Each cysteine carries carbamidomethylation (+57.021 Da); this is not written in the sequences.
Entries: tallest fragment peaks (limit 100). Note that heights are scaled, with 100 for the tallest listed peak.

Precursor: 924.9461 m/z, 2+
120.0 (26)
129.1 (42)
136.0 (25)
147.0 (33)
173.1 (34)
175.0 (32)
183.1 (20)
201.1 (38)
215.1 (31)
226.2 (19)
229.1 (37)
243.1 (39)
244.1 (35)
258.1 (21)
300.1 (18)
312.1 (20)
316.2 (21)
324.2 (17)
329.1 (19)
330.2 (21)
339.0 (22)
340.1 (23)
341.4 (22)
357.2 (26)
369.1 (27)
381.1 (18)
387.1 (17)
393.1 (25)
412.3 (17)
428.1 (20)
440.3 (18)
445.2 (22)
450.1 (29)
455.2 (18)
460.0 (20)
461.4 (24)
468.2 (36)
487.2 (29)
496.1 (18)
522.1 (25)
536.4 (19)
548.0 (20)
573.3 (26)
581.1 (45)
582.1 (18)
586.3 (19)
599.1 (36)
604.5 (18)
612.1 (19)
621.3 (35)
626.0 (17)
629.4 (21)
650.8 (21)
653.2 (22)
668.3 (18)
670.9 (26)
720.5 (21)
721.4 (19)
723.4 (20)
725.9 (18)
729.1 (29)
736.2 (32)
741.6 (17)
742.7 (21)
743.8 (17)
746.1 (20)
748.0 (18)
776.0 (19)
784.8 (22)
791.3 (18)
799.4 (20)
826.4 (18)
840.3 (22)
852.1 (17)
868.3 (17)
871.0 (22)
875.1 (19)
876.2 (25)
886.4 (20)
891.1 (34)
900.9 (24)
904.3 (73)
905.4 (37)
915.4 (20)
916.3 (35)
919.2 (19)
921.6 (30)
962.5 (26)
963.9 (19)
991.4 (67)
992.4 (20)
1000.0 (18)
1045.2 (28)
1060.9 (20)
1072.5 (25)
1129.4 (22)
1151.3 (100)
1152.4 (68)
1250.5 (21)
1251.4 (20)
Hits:
1) ELVGSLVCSPADVESMR	99%
Monoisotopic mass: 1847.8757 Da | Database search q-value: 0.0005 | Protein match: HECT and RLD domain containing E3 ubiquitin ligase 4, isoform C (Herc4, E8NHA2) | Organism: Drosophila melanogaster | Residues whose order the peaks leave open: E1-L2, V3-G4, S5-L6, P10-A11, S15-M16
Matched peaks: 175.0: y1 | 215.1: a2 | 243.1: b2 | 324.2: b3-H2O | 381.1: b4-H2O | 393.1: y3 | 468.2: b5-H2O | 522.1: y4 | 599.1: b6 | 621.3: y5 | 626.0: y11 2+ | 725.9: y13 2+ | 736.2: y6 | 840.3: b8-H2O | 904.3: y8 | 905.4: y8 isotope | 916.3: parent-H2O 2+ | 991.4: y9 | 992.4: y9 isotope | 1151.3: y10 | 1152.4: y10 isotope | 1250.5: y11 | 1251.4: y11 isotope

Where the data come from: Species in the dataset: Drosophila melanogaster and Homo sapiens. Cleavage enzyme: trypsin. Measured on Orbitrap Fusion. Fragment m/z values are accurate only to about 0.5.